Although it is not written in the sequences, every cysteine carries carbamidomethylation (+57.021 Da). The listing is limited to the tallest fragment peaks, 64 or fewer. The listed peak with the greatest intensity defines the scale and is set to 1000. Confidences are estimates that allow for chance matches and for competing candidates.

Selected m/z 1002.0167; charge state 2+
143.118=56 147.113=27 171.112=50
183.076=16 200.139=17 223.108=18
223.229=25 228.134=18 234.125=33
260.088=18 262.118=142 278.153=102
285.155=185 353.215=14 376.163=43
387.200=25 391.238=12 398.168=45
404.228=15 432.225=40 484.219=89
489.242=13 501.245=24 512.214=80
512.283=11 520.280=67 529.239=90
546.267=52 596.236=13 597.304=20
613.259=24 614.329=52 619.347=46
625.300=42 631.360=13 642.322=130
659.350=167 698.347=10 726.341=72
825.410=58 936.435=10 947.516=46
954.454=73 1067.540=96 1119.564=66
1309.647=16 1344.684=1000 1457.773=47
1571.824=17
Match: GLNFNLPQGDSQIVEIMK
How sure: firm, 99%
Formula: C88H143N23O28S
Mass error: -0.3 ppm
Explained intensity: 77%
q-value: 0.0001
Source protein: 3-phosphoshikimate 1-carboxyvinyltransferase (aroA, A0A060HNJ7)
Protein positions: 262-279
Protein's organism: Nitrososphaera viennensis
Observed mass: 2002.019 Da
Order not fixed by the main ion series: G1-L2, P7-Q8, G9-D10, S11-I13
Peak identities:
143.12  a2
147.11  y1
171.11  b2
200.14  int(LN-CO)
228.13  int(LN)
234.13  int(NF-CO)
260.09  int(GDS)
262.12  int(NF)
278.15  y2
285.16  b3
376.16  int(NFN)
391.24  y3
398.17  int(PQGD)
404.23  a4
432.23  b4
489.24  int(LNFN)
520.28  y4
529.24  b5-NH3
546.27  b5
613.26  int(PQGDSQ)
619.35  y5
631.36  a6
642.32  b6-NH3
659.35  b6
947.52  y8
1119.56  y10
1344.68  y12
1457.77  y13
1571.82  y14

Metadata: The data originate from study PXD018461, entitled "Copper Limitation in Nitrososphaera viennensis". The sample comes from Nitrososphaera viennensis EN76. The digestion used trypsin. Mass spectrometer used: Q Exactive Plus. The peak lists were processed by MaxQuant, which moves fragments of known charge to their 1+ m/z.